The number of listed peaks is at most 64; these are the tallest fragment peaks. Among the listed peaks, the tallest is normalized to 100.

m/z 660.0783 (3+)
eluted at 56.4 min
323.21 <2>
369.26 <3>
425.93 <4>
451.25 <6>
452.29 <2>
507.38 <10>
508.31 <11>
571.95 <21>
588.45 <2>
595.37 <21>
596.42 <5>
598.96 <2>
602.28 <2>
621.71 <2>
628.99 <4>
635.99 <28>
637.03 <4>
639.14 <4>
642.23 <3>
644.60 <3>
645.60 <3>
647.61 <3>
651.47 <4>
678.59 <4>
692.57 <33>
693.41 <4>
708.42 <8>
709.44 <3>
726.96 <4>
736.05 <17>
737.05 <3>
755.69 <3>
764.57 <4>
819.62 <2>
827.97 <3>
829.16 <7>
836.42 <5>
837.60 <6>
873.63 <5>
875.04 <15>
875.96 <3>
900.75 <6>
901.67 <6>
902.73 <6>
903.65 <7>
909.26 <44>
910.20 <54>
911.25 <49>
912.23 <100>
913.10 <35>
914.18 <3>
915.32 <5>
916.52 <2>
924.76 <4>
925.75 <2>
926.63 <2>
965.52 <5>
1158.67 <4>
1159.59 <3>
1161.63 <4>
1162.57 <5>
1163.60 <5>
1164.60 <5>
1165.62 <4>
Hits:
* (+304.21)-K(+304.21)LYEQLSGK(+304.21) [very strong]
Chemical formula: C72[13C]21H155N15[15N]6O24; Explained intensity: 28%; Backbone bonds with an ion: 7 of 8; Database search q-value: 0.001; Observed mass: 1977.213 Da; Stretches of unproven order: L2-Y3
Fragment annotation: 692.57 b(6)(2+), 635.99 b(5)(2+), 595.37 y(3), 571.95 b(4)(2+), 736.05 b(7)(2+), 508.31 y(2), 507.38 b(3)(2+), 708.42 y(4), 451.25 y(1), 596.42 y(3)+i, 836.42 y(5), 965.52 y(6), 764.57 b(8)(2+), 369.26 b(1)(2+), 452.29 y(1)+i

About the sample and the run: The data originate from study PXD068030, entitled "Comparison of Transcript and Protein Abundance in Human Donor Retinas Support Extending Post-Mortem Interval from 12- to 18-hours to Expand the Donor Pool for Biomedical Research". The sample under study is from Homo sapiens. Sample details: material: retina (macular punch inferior to fovea); mixed in multiplex: post-mortem interval 12 h and 18 h, 7 donors; fraction: high pH fraction 35% acetonitrile. Peptides were generated by digestion with trypsin. Which instrument and fragmentation? Orbitrap Eclipse and CID. Expect fragment mass errors of up to 0.5 m/z.